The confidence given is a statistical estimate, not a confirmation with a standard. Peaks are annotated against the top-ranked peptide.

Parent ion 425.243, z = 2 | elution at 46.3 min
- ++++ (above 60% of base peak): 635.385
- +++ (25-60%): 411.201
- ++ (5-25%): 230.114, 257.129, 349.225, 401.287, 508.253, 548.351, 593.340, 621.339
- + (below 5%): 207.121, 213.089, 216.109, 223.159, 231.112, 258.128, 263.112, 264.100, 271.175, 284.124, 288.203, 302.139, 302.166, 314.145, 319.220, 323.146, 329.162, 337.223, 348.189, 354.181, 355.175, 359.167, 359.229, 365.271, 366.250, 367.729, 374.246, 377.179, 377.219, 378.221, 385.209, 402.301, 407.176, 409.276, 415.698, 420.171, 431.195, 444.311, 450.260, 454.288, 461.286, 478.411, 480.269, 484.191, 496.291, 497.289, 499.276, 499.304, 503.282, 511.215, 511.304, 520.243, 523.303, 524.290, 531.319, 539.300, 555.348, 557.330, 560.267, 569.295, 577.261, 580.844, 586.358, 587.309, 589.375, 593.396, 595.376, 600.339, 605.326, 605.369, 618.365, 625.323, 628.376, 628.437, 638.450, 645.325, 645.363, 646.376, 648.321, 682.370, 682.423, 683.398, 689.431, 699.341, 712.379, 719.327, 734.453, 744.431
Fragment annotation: y2 at 288.203, y3 at 401.287, y4 at 548.351, y5 at 635.385, y6 at 734.453, y6 2+ at 367.729, b3 at 302.139, y2-NH3 at 271.175, y4-NH3 at 531.319, y5-NH3 at 618.365, b3-H2O at 284.124, b4-H2O at 431.195, internal SFL at 348.189, internal FLL at 374.246
Interpretation: DVSFLLR (confident, 99%)
Monoisotopic mass: 848.4756 Da; Share of listed intensity explained: 40%; Bond coverage: 5 of 6; Neutral mass: 848.471 Da

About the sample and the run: Sample species: Phocaeicola dorei CL02T00C15. The study asks how Bacteroides species change Clostridioides difficile toxin expression in mixed biofilms. Proteomics compares Phocaeicola (Bacteroides) dorei biofilms grown alone with biofilms co-cultured with C. difficile, three biological replicates each. Proteolytic enzyme: trypsin. The spectra were recorded on timsTOF Pro.